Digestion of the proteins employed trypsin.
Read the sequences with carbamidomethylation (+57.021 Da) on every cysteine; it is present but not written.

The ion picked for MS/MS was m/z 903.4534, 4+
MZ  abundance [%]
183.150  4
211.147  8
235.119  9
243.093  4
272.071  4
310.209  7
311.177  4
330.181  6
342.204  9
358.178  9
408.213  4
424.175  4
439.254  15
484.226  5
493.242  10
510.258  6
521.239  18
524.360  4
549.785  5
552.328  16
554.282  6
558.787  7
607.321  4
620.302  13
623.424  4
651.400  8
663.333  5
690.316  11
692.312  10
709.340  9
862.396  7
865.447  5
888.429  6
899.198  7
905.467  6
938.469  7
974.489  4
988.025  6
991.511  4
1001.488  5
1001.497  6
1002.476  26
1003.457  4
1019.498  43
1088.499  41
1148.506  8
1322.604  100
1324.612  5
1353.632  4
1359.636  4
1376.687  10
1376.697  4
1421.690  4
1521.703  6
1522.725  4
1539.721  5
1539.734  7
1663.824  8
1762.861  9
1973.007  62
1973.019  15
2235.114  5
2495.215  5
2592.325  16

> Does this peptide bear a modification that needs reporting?
None.

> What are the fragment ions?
[(183.15, "internal-PL-CO"), (211.15, "internal-PL"), (235.12, "internal-HP"), (272.07, "b2-NH3"), (310.21, "internal-VPL"), (342.20, "internal-LVE"), (358.18, "internal-PPY"), (439.25, "internal-PLVE"), (484.23, "b4-NH3"), (510.26, "b9^2"), (521.24, "internal-PPYY"), (549.79, "b10-H2O^2"), (552.33, "internal-PLVEL"), (554.28, "b5-H2O"), (558.79, "b10^2"), (607.32, "b11^2"), (620.30, "internal-PPYYV"), (651.40, "internal-PLVELV"), (690.32, "y6"), (692.31, "b6-NH3"), (709.34, "b6"), (862.40, "y8"), (888.43, "b8-NH3"), (899.20, "prec-NH3^4"), (905.47, "b8"), (938.47, "y17^2"), (974.49, "b17^2"), (991.51, "a9"), (1001.50, "b9-H2O"), (1002.48, "b9-NH3"), (1019.50, "b9"), (1088.50, "y10"), (1322.60, "y12"), (1353.63, "y24^2"), (1359.64, "b12-NH3"), (1376.69, "b12"), (1421.69, "y13"), (1521.70, "b13-H2O"), (1522.73, "b13-NH3"), (1539.73, "b13"), (1663.82, "y15"), (1762.86, "y16"), (1973.02, "y18"), (2235.11, "y20"), (2495.22, "y22"), (2592.33, "y23")]

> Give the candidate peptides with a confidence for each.
QCIVAHPVNPPYYVPLVELVPHPETAPATMDR (prob. 95%)